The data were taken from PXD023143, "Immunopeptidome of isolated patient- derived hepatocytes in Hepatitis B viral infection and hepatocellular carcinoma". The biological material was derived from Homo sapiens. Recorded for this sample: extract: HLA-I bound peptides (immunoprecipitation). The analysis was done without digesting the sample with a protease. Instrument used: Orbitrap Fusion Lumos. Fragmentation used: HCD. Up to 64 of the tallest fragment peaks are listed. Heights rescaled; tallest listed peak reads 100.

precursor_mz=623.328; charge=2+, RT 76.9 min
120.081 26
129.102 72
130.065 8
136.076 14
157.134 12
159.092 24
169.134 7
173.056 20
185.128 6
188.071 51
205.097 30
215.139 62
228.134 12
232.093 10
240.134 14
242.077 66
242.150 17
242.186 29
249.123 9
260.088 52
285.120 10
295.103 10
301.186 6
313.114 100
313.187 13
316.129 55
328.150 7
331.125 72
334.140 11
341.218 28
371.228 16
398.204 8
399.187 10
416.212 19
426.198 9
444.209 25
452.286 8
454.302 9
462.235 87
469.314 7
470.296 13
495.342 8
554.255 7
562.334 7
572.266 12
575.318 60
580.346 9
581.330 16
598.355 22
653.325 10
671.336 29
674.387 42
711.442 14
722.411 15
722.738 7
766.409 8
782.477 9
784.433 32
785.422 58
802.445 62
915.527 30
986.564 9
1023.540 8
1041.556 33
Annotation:
205.097,y1 +W
334.140,y2 +E
462.235,y3 +K
575.318,y4 +L
674.387,y5 +V
802.445,y6 +Q
915.527,y7 +I
986.564,y8 +A
173.056,b2 +DG
260.088,b3 +S
331.125,b4 +A
444.209,b5 +I
572.266,b6 +Q
671.336,b7 +V
1041.556,b10 +LKE
316.129,y2-H2O
785.422,y6-NH3
242.077,b3-H2O
313.114,b4-H2O
426.198,b5-H2O
554.255,b6-H2O
653.325,b7-H2O
766.409,b8-H2O
1023.540,b10-H2O
232.093,a3
416.212,a5
157.134,int AI-CO
185.128,int AI
228.134,int QV
242.150,int IQ
242.186,int LK
313.187,int AIQ
341.218,int IQV
371.228,int LKE
454.302,int IQVL
469.314,int QVLK
470.296,int VLKE
159.092,Imm-W
Peptide matches:
- DGSAIQVLKEW, probability 99%
Mods: none; Chemical formula: C56H88N14O18; Explained intensity: 71%; Bonds covered: 9 of 10; Source protein: SPATS2-like protein (SPATS2L, Q9NUQ6); Location: 49-59; Organism: Homo sapiens; Precursor neutral mass: 1244.641 Da; Order not shown by the fragments: D1-G2